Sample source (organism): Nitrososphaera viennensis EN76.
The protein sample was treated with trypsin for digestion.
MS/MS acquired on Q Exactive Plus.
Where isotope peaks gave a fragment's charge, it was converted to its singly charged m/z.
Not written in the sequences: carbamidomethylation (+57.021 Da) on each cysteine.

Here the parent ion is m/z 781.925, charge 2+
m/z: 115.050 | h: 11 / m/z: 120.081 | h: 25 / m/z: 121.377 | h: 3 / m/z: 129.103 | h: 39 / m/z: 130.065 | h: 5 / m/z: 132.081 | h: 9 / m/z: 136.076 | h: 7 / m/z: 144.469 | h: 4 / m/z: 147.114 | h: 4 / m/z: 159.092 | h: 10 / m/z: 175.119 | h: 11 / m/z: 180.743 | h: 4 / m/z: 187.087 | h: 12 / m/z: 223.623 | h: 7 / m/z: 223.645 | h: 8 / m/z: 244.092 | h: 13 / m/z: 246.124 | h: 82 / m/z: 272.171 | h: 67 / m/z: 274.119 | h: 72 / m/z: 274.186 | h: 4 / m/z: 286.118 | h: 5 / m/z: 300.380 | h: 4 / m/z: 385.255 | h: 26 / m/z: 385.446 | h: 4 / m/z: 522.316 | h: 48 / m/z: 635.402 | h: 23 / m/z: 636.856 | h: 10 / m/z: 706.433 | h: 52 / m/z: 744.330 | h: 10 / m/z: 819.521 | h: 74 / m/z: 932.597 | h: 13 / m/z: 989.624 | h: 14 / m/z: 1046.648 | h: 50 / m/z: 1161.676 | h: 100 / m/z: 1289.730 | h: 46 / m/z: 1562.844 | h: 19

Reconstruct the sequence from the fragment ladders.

The 2+ precursor ion, m/z 781.925, has neutral mass 1561.835 Da.

We read the y series from the C-terminus, starting from water plus a proton (19.018):
y1 175.119: +156.101 = R
y2 272.171: +97.052 = P
y3 385.255: +113.084 = L/I
y4 522.316: +137.061 = H
y5 635.402: +113.086 = L/I
y6 706.433: +71.031 = A
y7 819.521: +113.088 = L/I
y8 932.597: +113.076 = L/I
y9 989.624: +57.027 = G
y10 1046.648: +57.024 = G
y11 1161.676: +115.028 = D
y12 1289.730: +128.054 = Q
Spacing between the final y ion and MH+: 273.11 = perhaps C(+57.02) + L/I, or S + W (order unknown)

b series, N-terminal end first, starting from the mass of a proton (1.007):
b2 274.119: +273.112 = perhaps C(+57.02) + L/I, or S + W (order unknown)
b 744.330: +470.211 = an open gap

These singly charged ions give only part of the sequence: [gap 273.112]QDGGLLALHLPR. L stands for leucine or isoleucine, which have the same mass.

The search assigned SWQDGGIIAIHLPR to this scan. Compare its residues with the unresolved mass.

Gap 273.112 -> SW (273.111)
Total: 1561.837 Da calculated, 1561.835 Da from the precursor.

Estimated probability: 99%
Annotated peaks: 1161.676 -> y11, 246.124 -> a2, 819.521 -> y7, 274.119 -> b2, 272.171 -> y2, 706.433 -> y6, 1046.648 -> y10, 522.316 -> y4, 1289.730 -> y12, 385.255 -> y3, 635.402 -> y5, 1562.844 -> p, 989.624 -> y9, 932.597 -> y8, 244.092 -> internal QD, 175.119 -> y1, 115.050 -> internal GG, 636.856 -> y12-NH3++, 159.092 -> imm W, 744.330 -> b7